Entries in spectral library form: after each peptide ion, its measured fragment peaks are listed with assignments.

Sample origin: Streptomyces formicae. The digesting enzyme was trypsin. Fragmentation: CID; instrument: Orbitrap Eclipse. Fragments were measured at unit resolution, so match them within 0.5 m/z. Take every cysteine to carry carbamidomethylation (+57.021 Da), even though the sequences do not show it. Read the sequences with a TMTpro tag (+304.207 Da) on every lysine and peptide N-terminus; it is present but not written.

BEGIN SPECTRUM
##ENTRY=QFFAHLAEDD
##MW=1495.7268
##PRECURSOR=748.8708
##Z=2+
m/z (Th)     Intensity    Ion
======================================
429.22       3
433.26       4            b1
449.12       3            y4
451.33       16
454.30       25
468.22       79           b5++
468.73       8
510.86       8
524.81       89           b6++
525.41       10
560.39       88           b7++
562.28       13           y5
564.35       7
566.19       5
580.37       8            b2
610.92       10
624.85       100          b8++
625.40       12
628.33       4
674.28       4
675.50       19
682.42       98           b9++
683.14       9
687.93       3
688.52       39
691.34       6
699.31       24           y6
699.94       4
700.30       4
712.15       3
713.65       27
714.04       14
714.37       8
716.67       5
718.21       14
719.85       3
722.30       17
722.81       25
727.58       34           b3
729.48       4
731.21       10
734.34       4
735.36       5
736.70       3
737.23       4
737.96       4
739.99       41           precursor-H2O++
770.44       10           y7 or a4
798.47       58           b4
799.42       6            b4 iso1
807.46       3
841.36       9
856.16       4
889.50       4
898.17       11
907.47       4
935.51       37           b5
936.55       5            b5 iso1
1045.07      4
1048.59      11           b6
1064.48      4            y9
1340.72      5
1341.61      15
1342.75      3
END SPECTRUM
ID confidence: almost certain, 99%